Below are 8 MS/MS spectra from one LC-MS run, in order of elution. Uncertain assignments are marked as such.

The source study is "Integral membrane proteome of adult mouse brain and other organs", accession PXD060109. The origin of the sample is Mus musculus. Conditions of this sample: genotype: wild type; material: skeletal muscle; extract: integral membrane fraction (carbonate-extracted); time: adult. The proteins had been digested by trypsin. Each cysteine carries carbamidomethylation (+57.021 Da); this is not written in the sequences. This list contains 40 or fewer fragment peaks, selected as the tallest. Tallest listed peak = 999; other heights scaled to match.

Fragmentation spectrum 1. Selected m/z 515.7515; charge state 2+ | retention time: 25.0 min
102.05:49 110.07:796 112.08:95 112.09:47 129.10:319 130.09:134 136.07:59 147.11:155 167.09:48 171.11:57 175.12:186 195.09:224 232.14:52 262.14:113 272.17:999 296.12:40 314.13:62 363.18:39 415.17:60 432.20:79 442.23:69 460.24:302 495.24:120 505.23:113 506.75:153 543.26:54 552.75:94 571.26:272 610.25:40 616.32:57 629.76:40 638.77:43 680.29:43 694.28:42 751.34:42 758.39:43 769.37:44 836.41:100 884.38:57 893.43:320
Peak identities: 110.07 immonium H; 129.10 y1-H2O; 130.09 y1-NH3; 136.07 immonium Y; 147.11 y1; 167.09 a2; 195.09 b2; 262.14 y2; 363.18 y3; 415.17 b4; 442.23 y4-H2O; 460.24 y4; 506.75 prec-H2O^2+; 571.26 b5; 616.32 y5; 751.34 b7-H2O; 769.37 b7; 836.41 y7; 884.38 b8; 893.43 y8
Putative peptide: HGGYK(fo)PTDK
Confidence: probable
Precursor mass error: +0.5 ppm; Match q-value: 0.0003; Neutral mass: 1029.488 Da

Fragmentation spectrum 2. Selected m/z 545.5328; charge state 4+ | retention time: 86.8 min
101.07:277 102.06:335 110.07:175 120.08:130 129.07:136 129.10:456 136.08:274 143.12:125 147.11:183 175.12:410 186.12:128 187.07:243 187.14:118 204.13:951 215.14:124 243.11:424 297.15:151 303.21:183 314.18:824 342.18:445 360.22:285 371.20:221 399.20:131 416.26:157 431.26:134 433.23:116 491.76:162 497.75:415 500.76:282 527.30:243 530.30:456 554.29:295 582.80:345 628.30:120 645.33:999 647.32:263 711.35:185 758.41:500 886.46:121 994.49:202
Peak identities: 101.07 immonium Q; 102.06 immonium E; 110.07 immonium H; 129.10 b2^2+; 175.12 y1; 187.07 internal AD; 371.20 y6-NH3^2+; 416.26 y3; 433.23 b8^2+; 497.75 b9^2+; 530.30 y4; 554.29 b10^2+; 582.80 b11^2+; 628.30 y5-NH3; 645.33 y5; 647.32 b12^2+; 711.35 b13^2+; 758.41 y6; 994.49 b9
Putative peptide: KKHADS(fo)VAELGEQIDNLQR
Confidence: unlikely
Could also be: KK(fo)HADSVAELGEQIDNLQR - unlikely; (fo)-KKHADSVAELGEQIDNLQR - unlikely
The peaks do not settle the modification site.
Neutral mass: 2178.102 Da

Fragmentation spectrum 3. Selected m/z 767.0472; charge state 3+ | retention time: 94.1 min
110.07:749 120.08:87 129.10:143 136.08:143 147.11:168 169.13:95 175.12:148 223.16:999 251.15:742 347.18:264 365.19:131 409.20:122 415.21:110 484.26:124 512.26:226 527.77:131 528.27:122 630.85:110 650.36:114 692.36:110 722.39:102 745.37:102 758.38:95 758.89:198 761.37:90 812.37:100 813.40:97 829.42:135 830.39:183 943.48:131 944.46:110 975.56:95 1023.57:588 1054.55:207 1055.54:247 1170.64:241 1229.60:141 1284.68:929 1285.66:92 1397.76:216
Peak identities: 110.07 immonium H; 120.08 immonium F; 175.12 y1; 415.21 y6^2+; 527.77 y8^2+; 692.36 y5; 761.37 prec-NH3^3+; 812.37 b7-H2O; 829.42 y6; 830.39 b7; 943.48 b8; 1054.55 y8
Putative peptide: IRENMAS(fo)LQSSPQHQELFR
Confidence: unlikely
Could also be: (fo)-IRENMASLQSSPQHQELFR - unlikely
The peaks do not settle the modification site.
Neutral mass: 2298.120 Da

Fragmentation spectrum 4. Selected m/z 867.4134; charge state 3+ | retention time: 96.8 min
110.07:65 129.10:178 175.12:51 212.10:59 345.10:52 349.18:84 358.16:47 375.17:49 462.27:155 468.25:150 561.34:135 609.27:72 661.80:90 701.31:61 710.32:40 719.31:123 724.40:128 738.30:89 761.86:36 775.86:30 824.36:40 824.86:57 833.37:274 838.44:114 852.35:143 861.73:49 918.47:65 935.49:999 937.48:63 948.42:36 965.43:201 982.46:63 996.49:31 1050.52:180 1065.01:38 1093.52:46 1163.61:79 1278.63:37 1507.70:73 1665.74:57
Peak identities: 110.07 immonium H; 175.12 y1; 212.10 internal PN; 345.10 internal GGDD; 349.18 y3; 358.16 b3; 375.17 internal PNY; 462.27 y4; 468.25 y8^2+; 561.34 y5; 609.27 b5; 661.80 b12^2+; 710.32 b13-H2O^2+; 719.31 b13^2+; 724.40 y6; 738.30 b6; 775.86 b14^2+; 824.36 b15-H2O^2+; 824.86 b15-NH3^2+; 833.37 b15^2+; 838.44 y7; 852.35 b7; 861.73 prec-NH3^3+; 918.47 y8-NH3; 935.49 y8; 948.42 b8-NH3; 965.43 b8; 996.49 y18^2+; 1050.52 y9; 1065.01 y19^2+; 1093.52 b9; 1163.61 y10; 1278.63 y11; 1507.70 y14; 1665.74 b15
Putative peptide: (fo)-TDLNHENLKGGDDLDPNYVLSSR
Confidence: probable
Precursor mass error: +1.3 ppm; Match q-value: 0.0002; Neutral mass: 2599.218 Da

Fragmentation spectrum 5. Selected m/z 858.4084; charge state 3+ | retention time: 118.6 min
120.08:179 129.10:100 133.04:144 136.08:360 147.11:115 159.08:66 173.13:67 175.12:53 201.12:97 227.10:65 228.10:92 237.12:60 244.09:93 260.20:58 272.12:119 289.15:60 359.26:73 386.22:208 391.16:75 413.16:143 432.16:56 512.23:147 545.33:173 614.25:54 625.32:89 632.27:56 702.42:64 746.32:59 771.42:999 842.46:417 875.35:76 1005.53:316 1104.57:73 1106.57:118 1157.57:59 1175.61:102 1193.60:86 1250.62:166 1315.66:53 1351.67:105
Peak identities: 120.08 immonium F; 129.10 y1-H2O; 133.04 immonium C(cam); 136.08 immonium Y; 147.11 y1; 159.08 internal TG; 173.13 internal SL-CO; 201.12 internal SL; 227.10 internal PE; 244.09 internal NE; 260.20 y2; 272.12 b3; 359.26 y3; 386.22 y7^2+; 391.16 internal NEF; 413.16 internal PEGE; 432.16 b4; 512.23 internal PEGEV; 545.33 y5; 625.32 internal PEGEVL; 632.27 b6; 771.42 y7; 842.46 y8; 875.35 b8; 1005.53 y9; 1106.57 y10; 1193.60 y11; 1250.62 y12; 1351.67 y13
Putative peptide: GDVCSLNEFSITGSTYAPEGEVLK
Confidence: confident
Precursor mass error: +1.2 ppm; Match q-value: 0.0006; Neutral mass: 2572.203 Da

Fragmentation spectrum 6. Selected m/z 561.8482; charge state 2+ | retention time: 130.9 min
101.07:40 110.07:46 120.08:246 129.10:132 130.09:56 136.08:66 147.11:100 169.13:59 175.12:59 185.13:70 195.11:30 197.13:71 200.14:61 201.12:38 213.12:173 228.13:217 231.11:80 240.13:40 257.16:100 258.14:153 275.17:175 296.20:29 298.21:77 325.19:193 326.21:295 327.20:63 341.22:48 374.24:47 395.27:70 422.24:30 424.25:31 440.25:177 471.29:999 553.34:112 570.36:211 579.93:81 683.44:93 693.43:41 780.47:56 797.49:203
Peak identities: 101.07 immonium Q; 129.10 y1-H2O; 130.09 y1-NH3; 147.11 y1; 169.13 internal VP-CO; 185.13 a2; 195.11 b2-H2O; 197.13 internal VP; 200.14 internal LN-CO; 213.12 b2; 228.13 internal LN; 257.16 y2-H2O; 258.14 y2-NH3; 275.17 y2; 296.20 internal VPV; 298.21 a3; 325.19 internal PVQ; 326.21 b3; 327.20 internal NLV; 341.22 internal LLN; 374.24 y3; 422.24 b4-H2O; 424.25 internal NLVP; 440.25 b4; 471.29 y4; 553.34 b5; 570.36 y5; 683.44 y6; 780.47 y7-NH3; 797.49 y7
Putative peptide: (fo)-ALLNLVPVQK
Confidence: probable
Precursor mass error: +0.9 ppm; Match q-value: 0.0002; Neutral mass: 1121.682 Da

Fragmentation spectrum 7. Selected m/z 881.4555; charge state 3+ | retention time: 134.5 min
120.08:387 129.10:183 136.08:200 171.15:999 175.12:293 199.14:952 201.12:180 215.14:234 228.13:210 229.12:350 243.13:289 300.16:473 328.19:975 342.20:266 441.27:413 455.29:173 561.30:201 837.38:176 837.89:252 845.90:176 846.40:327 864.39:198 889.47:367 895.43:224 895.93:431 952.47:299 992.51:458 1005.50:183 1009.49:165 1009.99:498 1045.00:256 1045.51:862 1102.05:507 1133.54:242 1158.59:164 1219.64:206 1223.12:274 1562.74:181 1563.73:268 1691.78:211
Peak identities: 171.15 a2; 175.12 y1; 199.14 b2; 201.12 internal SL; 228.13 internal VQ; 229.12 internal VE; 300.16 internal LAD; 328.19 b3; 342.20 internal VEL; 441.27 b4; 455.29 internal VELL; 561.30 y4; 837.38 y14-NH3^2+; 837.89 y14-NH3^2+ isotope; 845.90 y14^2+; 889.47 y7; 895.43 y15^2+; 895.93 y15^2+ isotope; 1009.49 y17^2+; 1045.00 y18^2+; 1133.54 y9; 1562.74 y13; 1563.73 y13 isotope
Putative peptide: VVELLADIVQNS(fo)SLEDSQIEKER
Confidence: possible
Could also be: VVELLADIVQNSS(fo)LEDSQIEKER - possible
The peaks do not settle the modification site.
Neutral mass: 2641.345 Da

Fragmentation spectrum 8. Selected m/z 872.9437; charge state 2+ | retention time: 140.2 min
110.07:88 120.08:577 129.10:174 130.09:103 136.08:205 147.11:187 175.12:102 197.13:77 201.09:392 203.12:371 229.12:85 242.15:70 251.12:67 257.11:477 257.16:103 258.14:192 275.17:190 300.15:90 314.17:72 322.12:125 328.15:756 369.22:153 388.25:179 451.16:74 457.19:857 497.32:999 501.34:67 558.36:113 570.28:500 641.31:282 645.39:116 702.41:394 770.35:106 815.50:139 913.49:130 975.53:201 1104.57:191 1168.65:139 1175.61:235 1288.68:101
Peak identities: 129.10 y1-H2O; 130.09 y1-NH3; 147.11 y1; 201.09 internal AE; 229.12 a2; 242.15 internal IQ; 257.11 b2; 257.16 y2-H2O; 258.14 y2-NH3; 275.17 y2; 300.15 a3; 314.17 internal AEL; 328.15 b3; 388.25 y3; 457.19 b4; 501.34 y4; 558.36 y5; 570.28 b5; 641.31 b6; 645.39 y6; 702.41 y7; 770.35 b7; 815.50 y8; 975.53 y9; 1104.57 y10; 1175.61 y11; 1288.68 y12
Putative peptide: (fo)-EVAELAECIGSGLIQK
Confidence: probable
Precursor mass error: +0.9 ppm; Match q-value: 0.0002; Neutral mass: 1743.873 Da